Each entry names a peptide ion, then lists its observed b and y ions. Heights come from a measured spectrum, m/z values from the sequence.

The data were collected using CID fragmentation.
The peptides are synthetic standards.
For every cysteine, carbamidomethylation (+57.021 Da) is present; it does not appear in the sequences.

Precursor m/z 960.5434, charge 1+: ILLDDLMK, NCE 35
278.153  4% = y2+
340.259  12% = b3+
391.237  35% = y3+
455.286  23% = b4+
506.264  63% = y4+
570.313  100% = b5+
621.291  45% = y5+
683.397  75% = b6+
734.375  80% = y6+
814.438  50% = b7+
847.459  17% = y7+

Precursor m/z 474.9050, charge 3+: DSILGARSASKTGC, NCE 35
179.048  4% = y1+
203.066  4% = b2+
233.110  1% = y4++
236.070  1% = y2+
276.626  1% = y5++
312.145  1% = y6++
316.150  12% = b3+
337.118  1% = y3+
357.201  3% = b7++
429.234  20% = b4+
433.711  6% = y8++
436.235  14% = b9++
465.213  6% = y4+
469.230  4% = y9++
486.256  2% = b5+
497.740  100% = y10++
543.799  2% = b11++
552.245  14% = y5+
554.282  69% = y11++
557.293  12% = b6+
594.323  5% = b12++
610.824  20% = y12++
622.833  7% = b13++
623.282  5% = y6+
654.340  1% = y13++
710.314  4% = y7+
713.394  1% = b7+
800.426  1% = b8+
866.415  1% = y8+
871.463  1% = b9+
1187.638  1% = b12+

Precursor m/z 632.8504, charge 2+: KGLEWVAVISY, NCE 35
182.081  8% = y1+
186.124  1% = b2+
269.113  39% = y2+
299.208  3% = b3+
357.203  2% = b6++
382.197  20% = y3+
428.250  7% = b4+
442.255  6% = b8++
481.266  4% = y4+
498.797  22% = b9++
542.313  100% = b10++
552.303  13% = y5+
614.330  38% = b5+
651.371  3% = y6+
713.398  7% = b6+
784.435  11% = b7+
837.451  6% = y7+
883.504  50% = b8+
966.493  2% = y8+
996.588  72% = b9+
1079.577  1% = y9+
1083.620  24% = b10+

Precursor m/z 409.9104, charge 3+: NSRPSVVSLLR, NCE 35
144.605  1% = y2++
175.119  2% = y1+
179.595  1% = b3++
201.147  4% = y3++
202.082  2% = b2+
228.122  6% = b4++
244.663  17% = y4++
271.638  2% = b5++
288.203  24% = y2+
294.197  49% = y5++
321.172  16% = b6++
343.732  2% = y6++
358.183  3% = b3+
370.706  81% = b7++
401.287  28% = y3+
435.774  2% = y8++
455.236  1% = b4+
470.764  5% = b9++
488.319  100% = y4+
513.825  14% = y9++
527.306  4% = b10++
542.268  4% = b5+
557.341  43% = y10++
587.388  24% = y5+
641.337  47% = b6+
686.456  1% = y6+
740.405  8% = b7+
773.488  1% = y7+
827.437  1% = b8+
870.541  1% = y8+
940.521  1% = b9+

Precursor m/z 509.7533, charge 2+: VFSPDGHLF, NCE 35
166.086  40% = y1+
237.129  3% = y4++
247.144  40% = b2+
279.170  11% = y2+
334.176  28% = b3+
343.169  8% = y6++
370.672  3% = b7++
386.685  26% = y7++
416.229  2% = y3+
427.214  55% = b8++
431.229  6% = b4+
460.219  7% = y8++
473.251  9% = y4+
546.256  5% = b5+
588.278  3% = y5+
603.277  2% = b6+
685.330  40% = y6+
740.336  10% = b7+
772.362  100% = y7+
853.420  48% = b8+
919.431  3% = y8+

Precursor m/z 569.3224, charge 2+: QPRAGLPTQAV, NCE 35
189.123  8% = y2+
226.119  1% = b2+
312.185  1% = b6++
317.182  4% = y3+
360.711  1% = b7++
382.220  1% = b3+
411.235  3% = b8++
418.230  2% = y4+
453.257  3% = b4+
475.264  15% = b9++
505.293  2% = y10++
510.278  3% = b5+
510.783  66% = b10++
515.282  100% = y5+
623.362  35% = b6+
628.366  2% = y6+
685.388  2% = y7+
720.415  1% = b7+
756.425  1% = y8+
821.463  4% = b8+
912.526  1% = y9+
949.521  3% = b9+
1009.579  1% = y10+
1020.559  1% = b10+